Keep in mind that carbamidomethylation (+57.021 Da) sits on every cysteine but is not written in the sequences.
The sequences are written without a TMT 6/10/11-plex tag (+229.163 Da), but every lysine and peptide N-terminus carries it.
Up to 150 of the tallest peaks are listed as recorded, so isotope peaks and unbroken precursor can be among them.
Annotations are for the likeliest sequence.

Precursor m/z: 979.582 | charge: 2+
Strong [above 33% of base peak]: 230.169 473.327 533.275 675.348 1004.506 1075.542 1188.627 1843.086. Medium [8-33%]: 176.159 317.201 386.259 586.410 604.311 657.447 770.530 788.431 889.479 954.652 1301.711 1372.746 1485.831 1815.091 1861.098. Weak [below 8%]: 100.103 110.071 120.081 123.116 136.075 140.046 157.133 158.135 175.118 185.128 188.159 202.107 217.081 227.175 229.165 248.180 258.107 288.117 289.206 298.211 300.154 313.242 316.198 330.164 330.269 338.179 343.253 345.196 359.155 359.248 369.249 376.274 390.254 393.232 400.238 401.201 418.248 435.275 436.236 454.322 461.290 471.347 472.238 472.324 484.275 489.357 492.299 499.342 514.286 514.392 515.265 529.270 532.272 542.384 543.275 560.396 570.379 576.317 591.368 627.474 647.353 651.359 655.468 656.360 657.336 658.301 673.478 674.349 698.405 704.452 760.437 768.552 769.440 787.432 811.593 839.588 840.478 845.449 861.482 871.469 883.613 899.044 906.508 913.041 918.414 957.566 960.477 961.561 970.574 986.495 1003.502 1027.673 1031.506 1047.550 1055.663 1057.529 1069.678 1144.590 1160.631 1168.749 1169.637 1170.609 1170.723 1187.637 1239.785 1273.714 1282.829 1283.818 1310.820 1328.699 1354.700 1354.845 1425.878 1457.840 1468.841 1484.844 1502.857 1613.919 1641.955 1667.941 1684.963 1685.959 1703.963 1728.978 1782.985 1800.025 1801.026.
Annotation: 473.327 (y(2) +KP); 586.410 (y(3) +I); 657.447 (y(4) +A); 770.530 (y(5) +L); 883.613 (y(6) +I); 954.652 (y(7) +A); 1069.678 (y(8) +D); 1170.723 (y(9) +T); 1283.818 (y(10) +L); 1354.845 (y(11) +A); 1425.878 (y(12) +A); 1641.955 (y(14) +TD); 317.201 (b(1) +S); 418.248 (b(2) +T); 533.275 (b(3) +D); 604.311 (b(4) +A); 675.348 (b(5) +A); 788.431 (b(6) +L); 889.479 (b(7) +T); 1004.506 (b(8) +D); 1075.542 (b(9) +A); 1188.627 (b(10) +I); 1301.711 (b(11) +L); 1372.746 (b(12) +A); 1485.831 (b(13) +I); 1843.086 (b(14) +K); 400.238 (b(2)-H2O); 515.265 (b(3)-H2O); 657.336 (b(5)-H2O); 871.469 (b(7)-H2O); 986.495 (b(8)-H2O); 1057.529 (b(9)-H2O); 1170.609 (b(10)-H2O); 913.041 (b(14)-H2O++); 289.206 (a(1)); 390.254 (a(2)); 576.317 (a(4)); 647.353 (a(5)); 760.437 (a(6)); 861.482 (a(7)); 1047.550 (a(9)); 1160.631 (a(10)); 1273.714 (a(11)); 1457.840 (a(13)); 1815.091 (a(14)); 970.574 (parent-H2O++); 157.133 (internal-AL-CO); 185.128 (internal-AL); 217.081 (internal-TD); 227.175 (internal-IL); 258.107 (internal-DAA); 288.117 (internal-TDA); 298.211 (internal-AIL); 300.154 (internal-DAI); 330.164 (internal-LTD); 359.155 (internal-TDAA); 369.249 (internal-AILA); 401.201 (internal-ALTD); 471.347 (internal-IK); 542.384 (internal-AIK); 655.468 (internal-LAIK); 230.169 (tag ion)
Plausible peptides:
  STDAALTDAILAIKP | confident, 99%
Modifications: only the fixed ones
Elemental formula: C82[13C]8H154N18[15N]2O27
Theoretical neutral mass: 1957.1501 Da
Bond coverage: 14 of 14
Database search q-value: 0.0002
Measured neutral mass: 1957.149 Da

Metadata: The biological source of the sample is Nematostella vectensis. Conditions of this sample: material: decellularized mesoglea (extracellular matrix). Proteins were digested with trypsin. MS/MS acquired on Q Exactive.